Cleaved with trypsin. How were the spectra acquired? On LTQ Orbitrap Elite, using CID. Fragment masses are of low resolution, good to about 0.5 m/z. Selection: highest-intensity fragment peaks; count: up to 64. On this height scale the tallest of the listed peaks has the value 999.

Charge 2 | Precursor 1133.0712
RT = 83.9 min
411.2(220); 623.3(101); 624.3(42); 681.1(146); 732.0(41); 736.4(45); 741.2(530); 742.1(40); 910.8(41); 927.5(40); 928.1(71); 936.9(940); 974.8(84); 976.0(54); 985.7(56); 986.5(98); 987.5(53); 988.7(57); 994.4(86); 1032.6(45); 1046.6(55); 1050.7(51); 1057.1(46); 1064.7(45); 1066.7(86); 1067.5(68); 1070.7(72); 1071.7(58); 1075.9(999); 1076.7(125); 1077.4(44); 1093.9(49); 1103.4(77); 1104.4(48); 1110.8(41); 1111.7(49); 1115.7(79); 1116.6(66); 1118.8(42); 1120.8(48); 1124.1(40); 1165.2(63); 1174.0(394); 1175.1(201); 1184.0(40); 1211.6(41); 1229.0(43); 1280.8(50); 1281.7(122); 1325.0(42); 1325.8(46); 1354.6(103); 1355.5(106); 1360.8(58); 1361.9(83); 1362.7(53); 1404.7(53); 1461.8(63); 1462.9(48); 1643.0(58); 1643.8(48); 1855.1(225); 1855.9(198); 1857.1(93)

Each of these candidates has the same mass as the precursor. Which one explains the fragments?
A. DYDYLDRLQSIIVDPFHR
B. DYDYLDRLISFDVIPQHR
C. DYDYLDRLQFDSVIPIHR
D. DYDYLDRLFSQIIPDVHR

D
Ion types: b and y; matched: 6 for A, 6 for B, 6 for C and 13 for D.

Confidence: secure
What each peak is: 411.2 [y3], 623.3 [y5], 624.3 [y5 isotope], 736.4 [y6], 741.2 [y12^2+], 936.9 [y15^2+], 994.4 [y16^2+], 1046.6 [y9-H2O], 1064.7 [y9], 1066.7 [y17-H2O^2+], 1075.9 [y17^2+], 1124.1 [parent-H2O^2+], 1211.6 [y10], 1643.0 [b13], 1855.1 [b15 or y15-NH3]